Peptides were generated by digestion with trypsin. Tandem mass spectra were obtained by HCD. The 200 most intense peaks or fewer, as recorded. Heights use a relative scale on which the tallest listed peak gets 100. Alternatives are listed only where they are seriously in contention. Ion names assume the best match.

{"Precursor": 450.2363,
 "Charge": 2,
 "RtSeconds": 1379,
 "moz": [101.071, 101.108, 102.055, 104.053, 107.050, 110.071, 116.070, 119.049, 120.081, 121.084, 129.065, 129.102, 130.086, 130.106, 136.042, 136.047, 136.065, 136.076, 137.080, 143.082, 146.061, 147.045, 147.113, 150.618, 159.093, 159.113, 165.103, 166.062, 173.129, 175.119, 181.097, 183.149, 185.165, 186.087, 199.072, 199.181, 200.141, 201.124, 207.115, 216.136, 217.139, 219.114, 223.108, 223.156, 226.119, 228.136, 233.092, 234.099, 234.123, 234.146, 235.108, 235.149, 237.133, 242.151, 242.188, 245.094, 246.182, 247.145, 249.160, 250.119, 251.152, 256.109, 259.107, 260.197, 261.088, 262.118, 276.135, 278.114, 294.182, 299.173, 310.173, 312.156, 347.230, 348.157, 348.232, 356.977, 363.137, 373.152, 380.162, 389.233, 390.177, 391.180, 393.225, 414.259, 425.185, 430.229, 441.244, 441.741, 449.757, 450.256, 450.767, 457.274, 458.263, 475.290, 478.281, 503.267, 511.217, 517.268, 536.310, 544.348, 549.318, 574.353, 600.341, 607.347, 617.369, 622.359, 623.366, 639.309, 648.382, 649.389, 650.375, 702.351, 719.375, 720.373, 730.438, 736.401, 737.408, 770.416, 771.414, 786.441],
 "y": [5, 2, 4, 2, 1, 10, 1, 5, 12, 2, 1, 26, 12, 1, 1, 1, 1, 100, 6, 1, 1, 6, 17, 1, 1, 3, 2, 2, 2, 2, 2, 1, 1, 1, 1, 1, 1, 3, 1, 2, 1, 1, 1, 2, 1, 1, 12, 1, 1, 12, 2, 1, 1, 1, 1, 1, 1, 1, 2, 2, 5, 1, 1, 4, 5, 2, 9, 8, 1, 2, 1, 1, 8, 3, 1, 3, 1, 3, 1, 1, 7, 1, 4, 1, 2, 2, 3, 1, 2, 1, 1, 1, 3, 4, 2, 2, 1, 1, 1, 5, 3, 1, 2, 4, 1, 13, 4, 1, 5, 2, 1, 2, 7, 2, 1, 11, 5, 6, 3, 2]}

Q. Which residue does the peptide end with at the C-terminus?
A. Lysine, symbol K.

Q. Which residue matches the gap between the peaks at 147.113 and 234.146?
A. Between the peaks lies a gap of 87.033, matching serine (S), for which the residue mass is 87.032.

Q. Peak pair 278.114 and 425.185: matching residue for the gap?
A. A residue mass of 147.068, that of phenylalanine (F), matches the observed gap of 147.071.

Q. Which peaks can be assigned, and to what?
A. imm(Y) = 136.076; y1-H2O = 129.102; y1 = 147.113; y5 = 622.359; imm(F) = 120.081; y2 = 234.146; y1-NH3 = 130.086; y6 = 736.401; FQ internal = 276.135; y3 = 347.230; b2 = 278.114; NFQ internal = 390.177; y6-NH3 = 719.375; imm(Y) M+1 = 137.080; imm(Q) = 101.071; y6 M+1 = 737.408; b2-NH3 = 261.088; y5 M+1 = 623.366; y4 = 475.290; y4-NH3 = 458.263; IS internal = 201.124; b3 = 425.185; imm(K) = 101.108; IS-CO internal = 173.129; a2 = 250.119; NF internal = 262.118; y2-H2O = 216.136; y6-NH3 M+1 = 720.373; imm(F) M+1 = 121.084; NF-CO internal = 234.123; y3 M+1 = 348.232; y4-H2O = 457.274; y1-H2O M+1 = 130.106; NFQ internal M+1 = 391.180; QI internal = 242.151; y2 M+1 = 235.149

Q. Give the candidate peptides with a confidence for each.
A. YNFQISK
Match probability: 99%

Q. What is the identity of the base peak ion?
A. The signal at m/z 136.076 corresponds to imm(Y), namely the immonium ion of tyrosine.

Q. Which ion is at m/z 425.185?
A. Ion: b3. m/z: 425.185. Corresponds to the first 3 residues (YNF), charge 1+.